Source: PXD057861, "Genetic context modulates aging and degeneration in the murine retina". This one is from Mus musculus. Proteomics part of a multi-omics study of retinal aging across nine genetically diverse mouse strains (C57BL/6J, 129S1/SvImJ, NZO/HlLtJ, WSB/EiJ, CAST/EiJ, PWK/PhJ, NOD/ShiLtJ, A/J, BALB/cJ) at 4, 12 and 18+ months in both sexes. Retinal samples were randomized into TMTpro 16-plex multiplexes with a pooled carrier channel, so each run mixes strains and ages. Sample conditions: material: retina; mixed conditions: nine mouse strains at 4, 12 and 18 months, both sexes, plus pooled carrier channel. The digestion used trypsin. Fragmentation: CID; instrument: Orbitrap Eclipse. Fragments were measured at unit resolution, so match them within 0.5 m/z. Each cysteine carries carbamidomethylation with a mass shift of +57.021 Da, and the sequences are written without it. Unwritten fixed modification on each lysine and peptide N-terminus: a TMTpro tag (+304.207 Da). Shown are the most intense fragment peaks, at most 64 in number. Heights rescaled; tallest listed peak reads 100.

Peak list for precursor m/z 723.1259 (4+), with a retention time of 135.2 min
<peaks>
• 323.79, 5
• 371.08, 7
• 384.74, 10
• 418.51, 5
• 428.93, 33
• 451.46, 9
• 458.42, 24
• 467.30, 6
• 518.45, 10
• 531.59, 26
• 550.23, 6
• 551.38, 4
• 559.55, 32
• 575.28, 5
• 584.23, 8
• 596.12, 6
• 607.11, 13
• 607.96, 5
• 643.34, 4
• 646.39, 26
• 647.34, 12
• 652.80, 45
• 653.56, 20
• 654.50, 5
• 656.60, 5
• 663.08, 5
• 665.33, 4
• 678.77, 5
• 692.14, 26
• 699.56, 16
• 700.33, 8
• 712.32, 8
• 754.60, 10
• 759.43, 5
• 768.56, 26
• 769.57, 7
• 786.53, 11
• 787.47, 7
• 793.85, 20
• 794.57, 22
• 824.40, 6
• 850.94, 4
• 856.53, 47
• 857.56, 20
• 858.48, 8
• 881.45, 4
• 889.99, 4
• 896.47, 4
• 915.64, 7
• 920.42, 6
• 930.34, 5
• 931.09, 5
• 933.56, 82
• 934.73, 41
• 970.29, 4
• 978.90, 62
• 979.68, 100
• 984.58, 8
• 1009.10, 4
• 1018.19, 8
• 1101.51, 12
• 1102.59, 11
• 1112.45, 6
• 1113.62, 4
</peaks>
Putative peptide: LLPASFPCIFGPGEDQPLSPEASR
Probability correct: 99%
Chemical formula: C124[13C]7H202N30[15N]2O39S | Calculated monoisotopic mass: 2888.4703 Da | Precursor mass error: +1.4 ppm | Explained intensity: 55% | Backbone bonds with an ion: 13 of 23 | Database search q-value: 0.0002 | Protein match: 5-oxoprolinase (Oplah, Q8K010) | Protein positions: 401-424
Ions assigned: y(6)²⁺ at 323.79 | b(1) at 418.51 | y(8)²⁺ at 428.93 | b(2) at 531.59 | y(5) at 559.55 | y(12)²⁺ at 643.34 | y(6) at 646.39 | y(6) 13C at 647.34 | y(13)²⁺ at 692.14 | b(4) at 699.56 | b(11)²⁺ at 754.60 | y(7) at 759.43 | b(5)-H2O at 768.56 | b(5)-H2O 13C at 769.57 | b(5) at 786.53 | b(5) 13C at 787.47 | y(15)²⁺ at 793.85 | y(8) at 856.53 | y(8) 13C at 857.56 | b(6)-H2O at 915.64 | b(6) at 933.56 | b(6) 13C at 934.73 | y(18)²⁺ at 978.90 | y(9) at 984.58